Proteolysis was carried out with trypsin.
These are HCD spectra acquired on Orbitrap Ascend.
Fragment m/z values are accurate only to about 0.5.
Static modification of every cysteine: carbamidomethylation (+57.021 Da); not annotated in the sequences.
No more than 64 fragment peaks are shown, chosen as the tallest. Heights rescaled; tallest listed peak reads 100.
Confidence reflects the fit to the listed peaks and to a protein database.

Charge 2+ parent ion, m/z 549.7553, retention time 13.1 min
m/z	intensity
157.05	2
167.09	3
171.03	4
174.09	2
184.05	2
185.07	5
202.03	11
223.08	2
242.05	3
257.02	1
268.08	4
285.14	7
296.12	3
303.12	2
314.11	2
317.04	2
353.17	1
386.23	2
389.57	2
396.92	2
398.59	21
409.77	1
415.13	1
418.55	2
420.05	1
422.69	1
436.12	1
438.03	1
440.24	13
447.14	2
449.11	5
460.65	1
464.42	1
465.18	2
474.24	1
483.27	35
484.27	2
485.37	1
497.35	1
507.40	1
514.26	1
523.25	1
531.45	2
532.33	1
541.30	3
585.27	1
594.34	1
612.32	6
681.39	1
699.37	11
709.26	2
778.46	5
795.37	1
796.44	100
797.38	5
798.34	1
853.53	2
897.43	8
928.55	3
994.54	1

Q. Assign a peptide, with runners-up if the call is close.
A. NSTPSEPGSGR[Label:13C(6)15N(4)] - confident

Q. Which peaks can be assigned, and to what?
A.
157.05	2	unknown
167.09	3	y1-H2O
171.03	4	unknown
174.09	2	unknown
184.05	2	unknown
185.07	5	unknown
202.03	11	b2
223.08	2	unknown
242.05	3	unknown
257.02	1	unknown
268.08	4	unknown
285.14	7	b3-H2O
296.12	3	unknown
303.12	2	b3
314.11	2	unknown
317.04	2	unknown
353.17	1	unknown
386.23	2	y4
389.57	2	unknown
396.92	2	unknown
398.59	21	y8²⁺
409.77	1	unknown
415.13	1	unknown
418.55	2	unknown
420.05	1	unknown
422.69	1	unknown
436.12	1	unknown
438.03	1	unknown
440.24	13	y9-H2O²⁺
447.14	2	unknown
449.11	5	unknown
460.65	1	unknown
464.42	1	unknown
465.18	2	unknown
474.24	1	unknown
483.27	35	y5
484.27	2	y5 13C
485.37	1	unknown
497.35	1	unknown
507.40	1	unknown
514.26	1	unknown
523.25	1	unknown
531.45	2	unknown
532.33	1	unknown
541.30	3	unknown
585.27	1	unknown
594.34	1	unknown
612.32	6	y6
681.39	1	unknown
699.37	11	y7
709.26	2	unknown
778.46	5	y8-H2O
795.37	1	unknown
796.44	100	y8
797.38	5	y8 13C
798.34	1	unknown
853.53	2	unknown
897.43	8	unknown
928.55	3	unknown
994.54	1	unknown